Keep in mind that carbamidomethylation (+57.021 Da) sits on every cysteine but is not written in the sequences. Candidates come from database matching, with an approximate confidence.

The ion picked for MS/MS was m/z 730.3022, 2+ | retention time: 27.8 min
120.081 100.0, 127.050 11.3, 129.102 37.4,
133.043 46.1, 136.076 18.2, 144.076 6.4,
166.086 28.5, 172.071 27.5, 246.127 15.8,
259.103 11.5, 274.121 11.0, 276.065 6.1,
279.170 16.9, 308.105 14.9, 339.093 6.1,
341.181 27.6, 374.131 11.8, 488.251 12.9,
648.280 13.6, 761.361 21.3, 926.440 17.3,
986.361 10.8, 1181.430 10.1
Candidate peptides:
1. NGSDCPDKFCLF, probability 99%
Calculated monoisotopic mass: 1458.5908 Da
Precursor mass error: -0.6 ppm
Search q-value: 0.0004
Source protein: Lactotransferrin (LTF, P02788)
Taxon: Homo sapiens
Precursor neutral mass: 1458.590 Da
Order not fixed by the main ion series: N1-G2, P6-C10
Peak labels: 120.081: Imm-F, 133.043: Imm-C(cam), 166.086: y1, 341.181: int PDK, 172.071: b2, 761.361: int PDKFCL, 926.440: y7, 279.170: y2, 246.127: int CL-CO, 308.105: int FC, 648.280: int PDKFC, 488.251: int PDKF, 374.131: b4, 259.103: b3, 274.121: int CL, 1181.430: b10, 144.076: a2, 276.065: int DC

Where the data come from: This one is from Homo sapiens. Quantitative label-free proteomics of neutrophil extracellular trap (NET) proteins released by ultra-pure neutrophils stimulated with PMA (NOX2-dependent) or the calcium ionophore A23187 (NOX2-independent) for 4 h. These runs hold NETs from three healthy donors, each stimulated with both agonists; the wider study also compares rheumatoid arthritis and lupus neutrophils. Conditions of this sample: material: neutrophil extracellular trap proteins (nuclease-released); treatment: PMA (phorbol 12-myristate 13-acetate); dose: 50 nM; time: 4 h stimulation; medium: RPMI 1640 with 2% human AB serum. Proteins were digested with trypsin. The peptides were measured on Q Exactive.